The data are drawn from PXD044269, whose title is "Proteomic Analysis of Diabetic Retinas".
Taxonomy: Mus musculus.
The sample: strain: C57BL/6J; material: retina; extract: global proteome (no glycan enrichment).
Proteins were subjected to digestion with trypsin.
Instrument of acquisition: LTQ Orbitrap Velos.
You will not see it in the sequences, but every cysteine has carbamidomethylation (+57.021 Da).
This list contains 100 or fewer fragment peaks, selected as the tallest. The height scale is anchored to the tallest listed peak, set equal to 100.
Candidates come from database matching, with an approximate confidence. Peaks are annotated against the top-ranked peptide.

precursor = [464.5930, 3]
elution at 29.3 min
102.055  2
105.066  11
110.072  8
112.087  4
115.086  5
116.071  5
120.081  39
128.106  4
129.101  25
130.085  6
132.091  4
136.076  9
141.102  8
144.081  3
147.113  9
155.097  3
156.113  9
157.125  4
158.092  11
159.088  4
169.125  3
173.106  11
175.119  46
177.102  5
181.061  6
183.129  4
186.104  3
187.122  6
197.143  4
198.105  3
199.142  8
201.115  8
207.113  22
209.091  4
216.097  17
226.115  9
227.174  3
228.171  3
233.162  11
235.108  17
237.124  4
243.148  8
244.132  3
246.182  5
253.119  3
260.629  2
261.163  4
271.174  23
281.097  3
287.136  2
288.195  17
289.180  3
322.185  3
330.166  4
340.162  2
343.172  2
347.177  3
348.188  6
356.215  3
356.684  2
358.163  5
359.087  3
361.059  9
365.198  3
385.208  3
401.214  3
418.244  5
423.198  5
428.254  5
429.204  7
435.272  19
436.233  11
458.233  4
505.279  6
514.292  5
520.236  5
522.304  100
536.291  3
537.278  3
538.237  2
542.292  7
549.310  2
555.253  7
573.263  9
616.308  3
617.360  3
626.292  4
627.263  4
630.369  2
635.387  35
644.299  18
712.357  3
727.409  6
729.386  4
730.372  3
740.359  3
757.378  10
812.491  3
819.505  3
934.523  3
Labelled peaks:
| m/z | ion |
|---|---|
| 175.12 | y1 |
| 435.27 | y3 |
| 522.30 | y4 |
| 635.39 | y5 |
| 819.51 | y7 |
| 934.52 | y8 |
| 216.10 | b2 |
| 458.23 | b4 |
| 573.26 | b5 |
| 287.14 | b5 2+ |
| 644.30 | b6 |
| 757.38 | b7 |
| 158.09 | y1-NH3 |
| 271.17 | y2-NH3 |
| 418.24 | y3-NH3 |
| 505.28 | y4-NH3 |
| 555.25 | b5-H2O |
| 626.29 | b6-H2O |
| 627.26 | b6-NH3 |
| 740.36 | b7-NH3 |
| 616.31 | a6 |
| 729.39 | a7 |
| 207.11 | internal SF-CO |
| 227.17 | internal LI |
| 235.11 | internal SF |
| 112.09 | Imm-R-NH3 |
| 120.08 | Imm-F |
Peptide candidates:
#1 SQNKDALISFLR | confident
Modified residues: none
Precursor error: +0.2 ppm
Intensity explained: 52%
Cleavages seen: 8 of 11
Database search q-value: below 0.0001
Species: Mus musculus
Neutral mass: 1390.757 Da